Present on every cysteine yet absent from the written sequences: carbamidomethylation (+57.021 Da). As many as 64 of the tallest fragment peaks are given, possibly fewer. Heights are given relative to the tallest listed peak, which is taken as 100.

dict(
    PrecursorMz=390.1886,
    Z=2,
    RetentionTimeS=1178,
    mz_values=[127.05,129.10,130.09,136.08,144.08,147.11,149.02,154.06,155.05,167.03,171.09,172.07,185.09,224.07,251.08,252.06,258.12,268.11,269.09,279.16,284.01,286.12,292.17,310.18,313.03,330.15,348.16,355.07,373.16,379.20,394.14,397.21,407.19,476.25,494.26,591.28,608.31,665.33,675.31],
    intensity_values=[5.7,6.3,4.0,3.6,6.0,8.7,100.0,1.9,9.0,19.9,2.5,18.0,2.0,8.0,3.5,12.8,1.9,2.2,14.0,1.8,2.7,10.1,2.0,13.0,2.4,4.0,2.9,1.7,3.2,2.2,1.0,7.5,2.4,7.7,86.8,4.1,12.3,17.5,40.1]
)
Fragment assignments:
y1 +K 147.11
y2 +Y 310.18
y3 +S 397.21
y4 +P 494.26
y5 +N 608.31
y6 +G 665.33
b2 +NG 172.07
b3 +N 286.12
y1-H2O 129.10
y1-NH3 130.09
y2-H2O 292.17
y3-H2O 379.20
y4-H2O 476.25
y5-NH3 591.28
b2-H2O 154.06
b2-NH3 155.05
b3-H2O 268.11
b3-NH3 269.09
a2 144.08
a3 258.12
internal-PS 185.09
internal-PSY-H2O 330.15
internal-PSY 348.16
Y immonium 136.08
Assignment: NGNPSYK, confident
PTMs: none
Calculated mass: 778.3610 Da
Matched intensity: 54%
Source protein: Thioredoxin domain-containing protein 12 (TXNDC12, O95881)
Protein positions: 132-138

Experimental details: The sample under study is from Homo sapiens. Peptides were fragmented with HCD.